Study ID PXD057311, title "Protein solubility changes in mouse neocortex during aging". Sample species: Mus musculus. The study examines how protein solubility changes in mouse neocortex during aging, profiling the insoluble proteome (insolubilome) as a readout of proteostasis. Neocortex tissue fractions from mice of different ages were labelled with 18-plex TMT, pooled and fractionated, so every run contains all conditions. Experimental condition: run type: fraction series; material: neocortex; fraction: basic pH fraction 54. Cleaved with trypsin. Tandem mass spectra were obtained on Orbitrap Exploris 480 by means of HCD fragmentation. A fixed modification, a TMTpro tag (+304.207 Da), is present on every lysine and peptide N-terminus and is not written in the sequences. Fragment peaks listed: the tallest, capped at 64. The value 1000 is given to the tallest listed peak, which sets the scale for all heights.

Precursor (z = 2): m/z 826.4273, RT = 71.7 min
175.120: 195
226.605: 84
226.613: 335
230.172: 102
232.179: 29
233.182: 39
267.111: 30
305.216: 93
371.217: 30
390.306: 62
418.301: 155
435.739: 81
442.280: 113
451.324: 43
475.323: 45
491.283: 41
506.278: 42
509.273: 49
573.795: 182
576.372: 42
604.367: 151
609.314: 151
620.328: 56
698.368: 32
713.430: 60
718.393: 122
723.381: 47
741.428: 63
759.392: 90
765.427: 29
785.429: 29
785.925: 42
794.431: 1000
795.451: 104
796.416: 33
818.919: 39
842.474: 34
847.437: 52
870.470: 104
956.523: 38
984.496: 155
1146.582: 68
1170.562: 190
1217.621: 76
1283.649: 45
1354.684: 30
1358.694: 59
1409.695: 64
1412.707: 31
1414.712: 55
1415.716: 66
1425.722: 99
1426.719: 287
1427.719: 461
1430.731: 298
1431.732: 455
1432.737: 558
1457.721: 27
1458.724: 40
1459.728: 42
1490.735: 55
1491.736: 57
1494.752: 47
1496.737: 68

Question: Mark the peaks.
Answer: y1 +R at 175.120, y4 +ALM[+15.9949] at 506.278, b1 +L at 418.301, b2 +G at 475.323, b3 +E at 604.367, b4 +H at 741.428, b5 +E at 870.470, b5++ at 435.739, b6++ +F at 509.273, b7 +E at 1146.582, b7++ at 573.795, b8 +A at 1217.621, b8++ at 609.314, y4-CH4SO at 442.280, y6-CH4SO at 718.393, y7-CH4SO at 847.437, y8-CH4SO at 984.496, y10-CH4SO at 1170.562, b10-H2O at 1459.728, a1 at 390.306, a3 at 576.372, a4 at 713.430, a5 at 842.474, parent-CH4SO++ at 794.431, cleaved tag at 305.216

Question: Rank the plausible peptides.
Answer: LGEHEFEALM[+15.9949]R
Chance of being right: 0.90

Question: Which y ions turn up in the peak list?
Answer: y1 and y4.

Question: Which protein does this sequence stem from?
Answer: Beta-adducin (Add2, Q9QYB8), residues 360 to 370.